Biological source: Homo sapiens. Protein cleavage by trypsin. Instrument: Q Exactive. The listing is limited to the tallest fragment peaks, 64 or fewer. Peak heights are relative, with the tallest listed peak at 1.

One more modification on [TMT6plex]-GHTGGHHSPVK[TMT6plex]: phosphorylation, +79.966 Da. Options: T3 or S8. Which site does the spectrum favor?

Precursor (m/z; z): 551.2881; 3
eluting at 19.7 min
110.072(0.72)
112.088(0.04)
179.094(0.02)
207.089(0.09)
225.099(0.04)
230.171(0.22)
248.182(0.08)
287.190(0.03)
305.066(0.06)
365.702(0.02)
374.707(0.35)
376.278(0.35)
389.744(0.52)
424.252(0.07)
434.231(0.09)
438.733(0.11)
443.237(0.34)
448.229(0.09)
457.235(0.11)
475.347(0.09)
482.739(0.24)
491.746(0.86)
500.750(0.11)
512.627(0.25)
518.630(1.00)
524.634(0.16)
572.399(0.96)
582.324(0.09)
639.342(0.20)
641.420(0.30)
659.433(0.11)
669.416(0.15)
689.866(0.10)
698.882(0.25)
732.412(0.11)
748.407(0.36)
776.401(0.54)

The modification is assigned to S8: [TMT6plex]-GHTGGHHS[Phospho]PVK[TMT6plex]. S8 fits b7++ at 457.235, b5 at 639.342 and b6 at 776.401; the alternative, T3, fails to.

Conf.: 99%
Assigned peaks: {"110.072": "immonium H", "230.171": "tag ion", "287.190": "b1", "305.066": "int HS[Phospho]", "376.278": "y1", "389.744": "y5-H3PO4++", "424.252": "b2", "438.733": "y5++", "448.229": "b7-H2O++", "457.235": "b7++", "475.347": "y2", "491.746": "b8-H3PO4++", "518.630": "precursor-H3PO4+++", "572.399": "y3", "582.324": "b4", "639.342": "b5", "641.420": "y4-H3PO4", "748.407": "a6", "776.401": "b6"}